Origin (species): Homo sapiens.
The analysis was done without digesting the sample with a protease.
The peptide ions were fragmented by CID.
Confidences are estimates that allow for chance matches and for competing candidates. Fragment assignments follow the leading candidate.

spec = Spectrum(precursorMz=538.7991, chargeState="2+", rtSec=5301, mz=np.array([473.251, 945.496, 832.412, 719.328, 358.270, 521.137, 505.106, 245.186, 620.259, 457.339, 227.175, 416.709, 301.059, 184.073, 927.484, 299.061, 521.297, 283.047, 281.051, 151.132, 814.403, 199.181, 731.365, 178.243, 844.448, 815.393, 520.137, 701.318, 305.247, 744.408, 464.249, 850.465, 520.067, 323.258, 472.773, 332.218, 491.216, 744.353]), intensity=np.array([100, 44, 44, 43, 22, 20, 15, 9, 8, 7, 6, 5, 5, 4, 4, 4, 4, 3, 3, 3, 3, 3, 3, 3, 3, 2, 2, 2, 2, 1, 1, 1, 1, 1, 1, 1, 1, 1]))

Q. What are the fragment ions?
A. y2 245.186, y3 358.270, y4 457.339, b4 491.216, b5 620.259, b6 719.328, b7 832.412, b8 945.496, y2-H2O 227.175, y7-H2O 844.448, b6-H2O 701.318, b7-H2O 814.403, b8-H2O 927.484

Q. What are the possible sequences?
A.
1. TLM[Oxidation]EEVLLL	high

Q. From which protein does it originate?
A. Golgi phosphoprotein 3-like (GOLPH3L, Q9H4A5), residues 47 to 55; the same sequence is also encoded elsewhere (other genes: 1).

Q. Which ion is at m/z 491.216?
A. m/z 491.216, ion b4, the first 4 residues (TLME), charge 1+.

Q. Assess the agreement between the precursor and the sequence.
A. The theoretical m/z is 538.7990, which gives an error of +0.1 ppm.